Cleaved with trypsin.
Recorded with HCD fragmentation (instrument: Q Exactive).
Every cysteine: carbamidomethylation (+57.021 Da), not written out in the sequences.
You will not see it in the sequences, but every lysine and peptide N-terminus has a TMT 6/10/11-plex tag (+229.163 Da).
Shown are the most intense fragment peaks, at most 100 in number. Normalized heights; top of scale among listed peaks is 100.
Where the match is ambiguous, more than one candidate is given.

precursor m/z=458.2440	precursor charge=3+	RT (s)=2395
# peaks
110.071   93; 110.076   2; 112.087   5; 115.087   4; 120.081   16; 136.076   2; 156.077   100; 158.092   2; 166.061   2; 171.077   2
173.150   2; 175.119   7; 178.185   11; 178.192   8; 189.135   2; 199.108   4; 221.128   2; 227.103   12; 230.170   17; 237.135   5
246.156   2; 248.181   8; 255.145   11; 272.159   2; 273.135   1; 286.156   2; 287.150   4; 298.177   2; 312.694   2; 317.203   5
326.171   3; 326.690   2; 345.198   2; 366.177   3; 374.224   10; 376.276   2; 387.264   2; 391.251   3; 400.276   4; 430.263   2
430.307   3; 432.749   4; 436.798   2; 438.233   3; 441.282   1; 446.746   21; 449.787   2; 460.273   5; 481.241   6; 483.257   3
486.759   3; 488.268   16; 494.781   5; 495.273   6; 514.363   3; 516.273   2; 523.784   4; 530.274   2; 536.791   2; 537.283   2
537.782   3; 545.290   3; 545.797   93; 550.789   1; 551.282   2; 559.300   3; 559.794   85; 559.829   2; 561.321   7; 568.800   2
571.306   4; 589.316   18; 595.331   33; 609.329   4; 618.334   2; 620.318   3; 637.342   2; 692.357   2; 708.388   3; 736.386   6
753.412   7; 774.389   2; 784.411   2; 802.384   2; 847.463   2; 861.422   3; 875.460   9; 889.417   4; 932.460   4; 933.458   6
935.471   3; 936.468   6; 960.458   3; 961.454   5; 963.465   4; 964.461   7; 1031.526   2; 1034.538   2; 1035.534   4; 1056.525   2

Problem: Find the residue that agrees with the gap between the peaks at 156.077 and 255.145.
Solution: The spacing of 99.068 matches valine (V), whose residue mass is 99.068.

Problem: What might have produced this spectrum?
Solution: {"SGNTFRPEVH": 0.99}

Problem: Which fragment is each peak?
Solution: immonium H = 110.071, immonium R-17 = 112.087, immonium F = 120.081, y1 = 156.077, internal-PE-28 = 199.108, internal-PE = 227.103, whole tag = 230.170, y2-18 = 237.135, y2 = 255.145, b1 = 317.203, internal-PEV = 326.171, y3-18 = 366.177, b2 = 374.224, b6-17(2+) = 438.233, b6(2+) = 446.746, a3 = 460.273, y4 = 481.241, b7-17(2+) = 486.759, b3 = 488.268, b7(2+) = 495.273, internal-FRPE = 530.274, b8-18(2+) = 550.789, b8-17(2+) = 551.282, b8(2+) = 559.794, a4 = 561.321, b4-18 = 571.306, b4 = 589.316, b9(2+) = 609.329, y5-17 = 620.318, y5 = 637.342, a5 = 708.388, b5 = 736.386, y6 = 784.411, b6-17 = 875.460, y9 = 1056.525

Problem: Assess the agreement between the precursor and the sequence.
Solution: Error in ppm: +0.3 (calculated m/z 458.2439).

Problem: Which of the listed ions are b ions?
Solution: b1, b2, b3, b4, b5, b6, b7, b8 and b9.